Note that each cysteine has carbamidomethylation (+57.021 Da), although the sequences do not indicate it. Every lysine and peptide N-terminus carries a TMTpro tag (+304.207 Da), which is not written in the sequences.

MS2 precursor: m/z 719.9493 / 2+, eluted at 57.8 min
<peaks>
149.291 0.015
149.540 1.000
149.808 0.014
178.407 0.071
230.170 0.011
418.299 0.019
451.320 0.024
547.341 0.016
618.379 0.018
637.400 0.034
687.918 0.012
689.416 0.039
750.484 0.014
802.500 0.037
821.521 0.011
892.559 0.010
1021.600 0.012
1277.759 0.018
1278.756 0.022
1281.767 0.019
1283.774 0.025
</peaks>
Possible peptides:
1. IEAAIWK | near certain
PTMs: only the fixed ones; Formula: C56[13C]14H113N11[15N]4O16; Monoisotopic mass: 1437.8841 Da; Intensity explained: 16%; Bond coverage: 6 of 6; From protein: Large ribosomal subunit protein bL19m (MRPL19, P49406); Protein positions: 278-284; Species: Homo sapiens
Matched peaks: 418.299 -> b1+ | 451.320 -> y1+ | 547.341 -> b2+ | 618.379 -> b3+ | 637.400 -> y2+ | 689.416 -> b4+ | 750.484 -> y3+ | 802.500 -> b5+ | 821.521 -> y4+ | 892.559 -> y5+ | 1021.600 -> y6+

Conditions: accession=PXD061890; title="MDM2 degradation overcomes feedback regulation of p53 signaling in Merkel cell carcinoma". Sample origin: Homo sapiens. Proteolysis: trypsin. The mass spectrometer used was Orbitrap Fusion Lumos, with HCD as the fragmentation method.